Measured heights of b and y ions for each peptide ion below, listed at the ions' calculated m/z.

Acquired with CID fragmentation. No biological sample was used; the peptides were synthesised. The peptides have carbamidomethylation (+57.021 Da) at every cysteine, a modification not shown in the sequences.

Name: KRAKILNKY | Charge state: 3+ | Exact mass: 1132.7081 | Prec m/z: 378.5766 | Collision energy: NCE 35
Product m/z         int         ion
     155.59           1       y2^2+
     178.62           3       b3^2+
     182.08          44          y1
     242.67          27       b4^2+
     269.16           7       y4^2+
     285.20          19          b2
     299.21          31       b5^2+
     310.18           6          y2
     325.70          21       y5^2+
     355.76          33       b6^2+
     356.24          33          b3
     389.74           1       y6^2+
     412.78          18       b7^2+
     424.22          28          y3
     425.26           7       y7^2+
     476.82         100       b8^2+
     484.34          32          b4
     503.31           7       y8^2+
     537.30          47          y4
     597.42           4          b5
     650.39          11          y5
     710.50           5          b6
     824.55           6          b7
     849.52           1          y7

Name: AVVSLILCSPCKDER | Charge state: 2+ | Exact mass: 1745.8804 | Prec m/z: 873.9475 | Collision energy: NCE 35
Product m/z         int         ion
     270.18           2          b3
     304.16          38          y2
     357.21           3          b4
     419.19           5          y3
     446.20           1       y7^2+
     470.30          11          b5
     526.22           4       y8^2+
     547.28           2          y4
     582.76           2       y9^2+
     583.38          19          b6
     639.30           9      y10^2+
     695.84           5      y11^2+
     696.47          11          b7
     707.31           5          y5
     722.37           2      b13^2+
     739.36          29      y12^2+
     786.89           2      b14^2+
     788.89          27      y13^2+
     804.37          44          y6
     838.43          10      y14^2+
     856.50          21          b8
     891.40          56          y7
     943.53           7          b9
    1040.58           2         b10
    1051.43          89          y8
    1164.51         100          y9
    1200.61           1         b11
    1277.60          44         y10
    1328.71           1         b12
    1390.68           6         y11
    1443.73          84         b13
    1477.71           7         y12
    1572.78           9         b14
    1576.78           2         y13

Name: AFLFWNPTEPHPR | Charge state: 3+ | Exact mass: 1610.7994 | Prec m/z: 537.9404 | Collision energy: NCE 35
Product m/z         int         ion
     175.12           1          y1
     205.12           1       y3^2+
     219.11          14          b2
     253.65           2       y4^2+
     272.17           1          y2
     318.17           1       y5^2+
     332.20          13          b3
     368.69           1       y6^2+
     409.23           1          y3
     417.22           7       y7^2+
     474.24          13       y8^2+
     479.27           8          b4
     506.28           5          y4
     567.28          31       y9^2+
     635.33           1          y5
     640.81          44      y10^2+
     665.34           5          b5
     670.82           1      b11^2+
     697.35         100      y11^2+
     719.35           1      b12^2+
     736.37           1          y6
     770.89           1      y12^2+
     779.39           1          b6
     833.43           2          y7
     947.47           1          y8
     977.49           1          b8
    1106.53           1          b9
    1133.55           1          y9

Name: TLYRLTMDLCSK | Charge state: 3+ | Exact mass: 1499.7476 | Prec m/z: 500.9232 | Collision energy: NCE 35
Product m/z         int         ion
     147.11           1          y1
     197.59           1       y3^2+
     215.14           9          b2
     234.14           1          y2
     254.13           1       y4^2+
     267.66           1       b4^2+
     311.65           1       y5^2+
     324.20           1       b5^2+
     374.72           3       b6^2+
     377.17           3       y6^2+
     378.20           1          b3
     394.18           1          y3
     427.69           1       y7^2+
     440.24           1       b7^2+
     484.23           1       y8^2+
     497.75           1       b8^2+
     507.26           2          y4
     534.30           1          b4
     562.28           3       y9^2+
     622.29           6          y5
     634.31           3      b10^2+
     643.82         100      y10^2+
     647.39           7          b5
     677.83           1      b11^2+
     700.36           4      y11^2+
     748.44           1          b6
     753.33           4          y6
     854.37           1          y7
     879.48           1          b7
     994.50           1          b8
    1107.59           1          b9